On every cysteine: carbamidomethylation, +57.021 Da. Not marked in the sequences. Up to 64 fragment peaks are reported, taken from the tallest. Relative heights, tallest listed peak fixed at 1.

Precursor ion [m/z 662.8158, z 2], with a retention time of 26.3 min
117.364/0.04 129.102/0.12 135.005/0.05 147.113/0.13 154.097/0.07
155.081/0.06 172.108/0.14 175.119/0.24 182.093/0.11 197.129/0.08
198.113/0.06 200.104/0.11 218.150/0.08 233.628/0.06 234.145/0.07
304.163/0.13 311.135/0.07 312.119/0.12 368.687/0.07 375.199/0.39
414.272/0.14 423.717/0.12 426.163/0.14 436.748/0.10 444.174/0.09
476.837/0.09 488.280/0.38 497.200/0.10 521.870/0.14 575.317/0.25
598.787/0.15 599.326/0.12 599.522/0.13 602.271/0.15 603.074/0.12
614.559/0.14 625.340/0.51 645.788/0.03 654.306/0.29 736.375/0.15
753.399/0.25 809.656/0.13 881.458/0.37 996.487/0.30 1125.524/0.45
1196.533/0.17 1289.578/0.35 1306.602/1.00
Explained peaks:
y1 175.119
y2 304.163
y3 375.199
y4 488.280
y5 625.340
y6 753.399
y7 881.458
y8 996.487
y9 1125.524
y10²⁺ 598.787
b2 200.104
b4 444.174
y6-NH3 736.375
y6-NH3²⁺ 368.687
b2-H2O 182.093
b3-H2O 311.135
b3-NH3 312.119
b4-H2O 426.163
a2 172.108
p-NH3²⁺ 654.306
Likeliest peptide: QAEDQQHLAER
Confidence: confident, 99%
Formula: C53H85N19O21
Mass error: +0.2 ppm
Backbone bonds with an ion: 10 of 10
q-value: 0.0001
Precursor neutral mass: 1323.617 Da
Order not shown by the fragments: none

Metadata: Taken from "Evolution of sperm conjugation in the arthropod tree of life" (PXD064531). The peptides come from proteins digested with trypsin. Instrument for these spectra: Orbitrap Fusion Lumos.